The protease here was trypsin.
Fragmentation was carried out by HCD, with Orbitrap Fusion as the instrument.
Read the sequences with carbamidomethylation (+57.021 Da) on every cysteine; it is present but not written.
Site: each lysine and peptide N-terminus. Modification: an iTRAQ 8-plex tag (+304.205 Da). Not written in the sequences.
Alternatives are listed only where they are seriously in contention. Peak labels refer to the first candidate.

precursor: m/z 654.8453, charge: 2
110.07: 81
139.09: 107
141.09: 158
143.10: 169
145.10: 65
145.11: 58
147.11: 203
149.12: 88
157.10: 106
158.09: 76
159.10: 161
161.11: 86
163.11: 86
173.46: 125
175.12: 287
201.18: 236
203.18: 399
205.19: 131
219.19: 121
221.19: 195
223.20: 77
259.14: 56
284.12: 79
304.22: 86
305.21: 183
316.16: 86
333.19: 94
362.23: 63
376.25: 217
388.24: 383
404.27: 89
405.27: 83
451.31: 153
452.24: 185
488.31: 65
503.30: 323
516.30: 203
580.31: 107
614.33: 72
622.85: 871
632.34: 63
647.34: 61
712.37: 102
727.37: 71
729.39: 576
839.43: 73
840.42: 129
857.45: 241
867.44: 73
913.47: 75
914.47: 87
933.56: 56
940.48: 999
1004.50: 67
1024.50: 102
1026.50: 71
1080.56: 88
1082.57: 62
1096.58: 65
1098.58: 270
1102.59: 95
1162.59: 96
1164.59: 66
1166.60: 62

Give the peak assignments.
y(1)-NH3 (158.09), y(1) (175.12), y(2)-NH3 (259.14), internal PEG (284.12), y(3)-NH3 (316.16), y(3) (333.19), b(1) (452.24), y(5) (503.30), b(2) (580.31), y(6)-H2O (614.33), prec-CH4SO++ (622.85), y(6) (632.34), y(7)-NH3 (712.37), y(7) (729.39), y(8)-H2O (839.43), y(8)-NH3 (840.42), y(8) (857.45)

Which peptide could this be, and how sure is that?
{"M[Oxidation]QPEGLGTR": "99%"}